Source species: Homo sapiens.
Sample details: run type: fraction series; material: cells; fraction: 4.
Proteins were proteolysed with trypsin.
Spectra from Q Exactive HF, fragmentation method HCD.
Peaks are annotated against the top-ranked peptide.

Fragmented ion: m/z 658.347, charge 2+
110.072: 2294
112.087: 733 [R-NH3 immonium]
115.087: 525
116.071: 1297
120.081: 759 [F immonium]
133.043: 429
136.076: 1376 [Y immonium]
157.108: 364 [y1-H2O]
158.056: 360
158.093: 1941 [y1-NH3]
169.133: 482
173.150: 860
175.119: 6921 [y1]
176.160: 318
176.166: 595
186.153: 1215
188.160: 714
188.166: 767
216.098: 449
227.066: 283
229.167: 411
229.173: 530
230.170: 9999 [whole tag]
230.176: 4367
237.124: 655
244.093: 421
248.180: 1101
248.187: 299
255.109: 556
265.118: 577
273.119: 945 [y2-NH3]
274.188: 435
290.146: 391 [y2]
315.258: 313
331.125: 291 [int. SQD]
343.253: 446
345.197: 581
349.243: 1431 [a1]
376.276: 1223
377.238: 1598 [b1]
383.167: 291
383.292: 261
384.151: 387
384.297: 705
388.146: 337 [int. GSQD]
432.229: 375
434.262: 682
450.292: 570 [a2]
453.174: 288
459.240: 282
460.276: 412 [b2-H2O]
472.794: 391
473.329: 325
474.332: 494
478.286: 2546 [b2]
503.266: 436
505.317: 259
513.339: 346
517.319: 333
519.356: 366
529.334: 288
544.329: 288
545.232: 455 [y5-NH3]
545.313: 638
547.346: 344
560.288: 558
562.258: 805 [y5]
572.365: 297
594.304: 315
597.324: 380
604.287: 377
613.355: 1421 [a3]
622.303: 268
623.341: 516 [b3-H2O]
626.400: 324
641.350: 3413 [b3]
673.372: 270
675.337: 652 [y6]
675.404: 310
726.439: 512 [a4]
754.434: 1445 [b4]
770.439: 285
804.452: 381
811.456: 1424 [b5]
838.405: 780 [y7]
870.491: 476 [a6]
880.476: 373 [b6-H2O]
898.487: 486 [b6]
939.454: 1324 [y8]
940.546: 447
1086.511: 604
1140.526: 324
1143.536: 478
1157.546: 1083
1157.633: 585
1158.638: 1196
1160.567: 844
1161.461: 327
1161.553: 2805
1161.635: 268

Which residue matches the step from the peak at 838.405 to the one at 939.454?
That is a gap of 101.049, so it matches threonine (T) (residue mass 101.048).

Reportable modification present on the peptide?
Yes. What should be reported: a TMT 6/10/11-plex tag on the N-terminus.

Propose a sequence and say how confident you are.
[TMT6plex]-FTYLGSQDR [99%]

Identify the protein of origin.
Zinc finger CCCH-type antiviral protein 1 (ZC3HAV1, Q7Z2W4), residues 297 to 305.

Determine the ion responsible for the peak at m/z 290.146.
The m/z 290.146 peak is y2, meaning the last 2 residues (DR), charge 1+.